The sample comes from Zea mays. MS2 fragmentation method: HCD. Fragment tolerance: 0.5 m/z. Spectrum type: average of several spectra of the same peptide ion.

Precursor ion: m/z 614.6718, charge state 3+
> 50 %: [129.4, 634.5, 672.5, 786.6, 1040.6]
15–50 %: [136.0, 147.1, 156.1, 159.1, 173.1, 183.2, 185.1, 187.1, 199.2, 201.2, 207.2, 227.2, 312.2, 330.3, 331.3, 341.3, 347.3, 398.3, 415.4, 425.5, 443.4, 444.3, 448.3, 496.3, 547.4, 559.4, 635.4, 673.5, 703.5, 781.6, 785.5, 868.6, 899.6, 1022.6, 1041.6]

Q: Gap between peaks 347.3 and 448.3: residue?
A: The two peaks differ by 101.0; this matches threonine (T), residue mass 101.0.

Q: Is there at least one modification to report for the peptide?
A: Nope.

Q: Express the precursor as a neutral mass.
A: Neutral mass: 1840.994 Da; formula: (m/z − 1.00728) × 3.

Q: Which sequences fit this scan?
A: VKLAFGSVGDSFSVTSIK
ID confidence: 0.99

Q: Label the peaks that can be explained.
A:
147.1 → y1
330.3 → y3-NH3
341.3 → b3
347.3 → y3
448.3 → y4
547.4 → y5
559.4 → b5
634.5 → y6
635.4 → y6 13C
703.5 → b7
781.6 → y7
785.5 → b8-NH3
868.6 → y8
1022.6 → y10-H2O
1040.6 → y10
1041.6 → y10 13C

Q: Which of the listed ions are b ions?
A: b3, b5 and b7.

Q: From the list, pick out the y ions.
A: y1, y3, y4, y5, y6, y7, y8 and y10.

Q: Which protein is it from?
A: Aquaporin TIP2-2 (TIP2-2, Q9ATL8), residues 2 to 19.